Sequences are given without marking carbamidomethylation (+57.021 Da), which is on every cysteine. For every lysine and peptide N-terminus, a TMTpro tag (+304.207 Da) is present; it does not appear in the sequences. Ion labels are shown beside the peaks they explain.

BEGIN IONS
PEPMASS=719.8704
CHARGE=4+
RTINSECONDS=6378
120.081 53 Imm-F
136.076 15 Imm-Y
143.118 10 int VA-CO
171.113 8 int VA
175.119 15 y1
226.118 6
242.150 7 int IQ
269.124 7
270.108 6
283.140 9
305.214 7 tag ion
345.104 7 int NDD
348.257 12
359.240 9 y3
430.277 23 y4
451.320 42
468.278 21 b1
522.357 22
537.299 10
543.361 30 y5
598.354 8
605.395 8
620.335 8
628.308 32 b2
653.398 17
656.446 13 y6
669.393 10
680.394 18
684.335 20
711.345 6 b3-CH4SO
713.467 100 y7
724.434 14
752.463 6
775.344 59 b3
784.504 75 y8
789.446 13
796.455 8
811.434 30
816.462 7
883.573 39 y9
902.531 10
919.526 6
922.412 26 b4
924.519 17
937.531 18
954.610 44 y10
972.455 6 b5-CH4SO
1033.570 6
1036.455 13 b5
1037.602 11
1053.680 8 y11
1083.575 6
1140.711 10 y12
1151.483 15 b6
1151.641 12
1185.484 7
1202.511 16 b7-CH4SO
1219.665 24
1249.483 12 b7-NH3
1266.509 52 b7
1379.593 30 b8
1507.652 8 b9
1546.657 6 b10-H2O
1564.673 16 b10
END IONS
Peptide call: YCM(+15.99)FNDDIQGTASVAVAGILAALR
Estimated confidence: 99%
Mods: oxidation on M3 | Theoretical neutral mass: 2875.4533 Da | Cleavages seen: 21 of 23 | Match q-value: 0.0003 | From protein: Malic enzyme (Me3, A0A0G2K4C6) | Location: 352-375 | Protein's organism: Rattus norvegicus | Neutral mass: 2875.452 Da

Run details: Sample organism: Rattus norvegicus. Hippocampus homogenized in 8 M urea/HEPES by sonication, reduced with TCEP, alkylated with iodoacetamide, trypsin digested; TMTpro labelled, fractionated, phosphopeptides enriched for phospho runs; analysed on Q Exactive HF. Sample conditions: material: hippocampus; time: young adult (8 weeks old at start); tmt mix: ethanol gavage and water gavage rats; fraction: 15. The peptides result from digestion with trypsin. Instrument used: Q Exactive HF.